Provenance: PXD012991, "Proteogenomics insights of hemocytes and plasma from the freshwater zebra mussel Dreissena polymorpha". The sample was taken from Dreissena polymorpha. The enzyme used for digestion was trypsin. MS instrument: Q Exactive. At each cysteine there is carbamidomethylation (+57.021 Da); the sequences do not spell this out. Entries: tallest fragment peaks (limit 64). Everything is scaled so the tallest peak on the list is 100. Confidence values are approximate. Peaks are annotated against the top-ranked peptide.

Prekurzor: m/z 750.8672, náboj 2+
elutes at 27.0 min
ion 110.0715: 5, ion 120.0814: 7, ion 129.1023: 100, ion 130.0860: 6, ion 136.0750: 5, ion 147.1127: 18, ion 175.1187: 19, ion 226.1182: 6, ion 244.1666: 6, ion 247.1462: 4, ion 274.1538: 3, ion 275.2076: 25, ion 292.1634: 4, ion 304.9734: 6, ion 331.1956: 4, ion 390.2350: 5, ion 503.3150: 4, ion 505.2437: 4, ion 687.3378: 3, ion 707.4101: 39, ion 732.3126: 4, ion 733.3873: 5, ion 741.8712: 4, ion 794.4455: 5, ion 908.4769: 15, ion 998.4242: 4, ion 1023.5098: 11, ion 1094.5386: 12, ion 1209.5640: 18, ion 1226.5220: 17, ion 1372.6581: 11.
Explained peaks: 120.0814 [immonium F] | 129.1023 [y1-H2O+] | 130.0860 [y1-NH3+] | 136.0750 [immonium Y] | 147.1127 [y1+] | 274.1538 [b2-H2O+] | 275.2076 [y2+] | 292.1634 [b2+] | 390.2350 [y3+] | 503.3150 [y4+] | 707.4101 [y6+] | 741.8712 [precursor-H2O++] | 794.4455 [y7+] | 908.4769 [y8+] | 998.4242 [b9+] | 1023.5098 [y9+] | 1094.5386 [y10+] | 1209.5640 [y11+] | 1226.5220 [b11+] | 1372.6581 [y12+]
ID: KYDADNSGFLDKK (confidence 99%)
Calculated monoisotopic mass: 1499.7256 Da
Precursor error: -3.8 ppm
Share of listed intensity explained: 83%
Backbone bonds with an ion: 11 of 12
Precursor neutral mass: 1499.720 Da
Order taken from the database: G8-F9